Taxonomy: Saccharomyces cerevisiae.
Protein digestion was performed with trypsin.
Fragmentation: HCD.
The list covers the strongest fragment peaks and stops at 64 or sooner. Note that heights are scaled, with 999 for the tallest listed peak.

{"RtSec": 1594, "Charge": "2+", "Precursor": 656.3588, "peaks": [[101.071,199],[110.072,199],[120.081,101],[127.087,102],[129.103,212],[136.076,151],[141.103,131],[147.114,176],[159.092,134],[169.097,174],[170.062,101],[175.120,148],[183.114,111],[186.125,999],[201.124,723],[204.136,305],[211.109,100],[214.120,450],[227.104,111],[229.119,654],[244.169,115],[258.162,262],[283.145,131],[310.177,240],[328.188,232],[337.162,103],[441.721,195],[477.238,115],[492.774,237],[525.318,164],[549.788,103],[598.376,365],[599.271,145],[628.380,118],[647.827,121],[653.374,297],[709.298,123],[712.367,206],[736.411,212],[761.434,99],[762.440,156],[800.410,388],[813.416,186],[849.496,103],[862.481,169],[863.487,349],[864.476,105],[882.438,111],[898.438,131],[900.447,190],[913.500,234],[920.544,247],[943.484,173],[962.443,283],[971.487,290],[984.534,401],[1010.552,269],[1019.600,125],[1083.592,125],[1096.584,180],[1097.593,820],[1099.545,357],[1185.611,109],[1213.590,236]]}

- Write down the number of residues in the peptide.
  A total of 13 residues.

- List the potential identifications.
  EVVALM[Oxidation]GAHALGK (prob. 99%)

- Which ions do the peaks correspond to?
  186.125: y2-H2O; 201.124: a2; 229.119: b2; 984.534: y10; 800.410: y8; 204.136: y2; 653.374: y7; 310.177: b3-H2O; 492.774: y10 2+; 913.500: y9; 328.188: b3; 736.411: y8-CH4SO; 129.103: y1-H2O; 110.072: imm(H); 147.114: y1; 525.318: y5; 1019.600: y11-CH4SO; 1083.592: y11; 337.162: int(GAHA); 849.496: y9-CH4SO; 211.109: b2-H2O

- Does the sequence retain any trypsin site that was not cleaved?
  None were missed.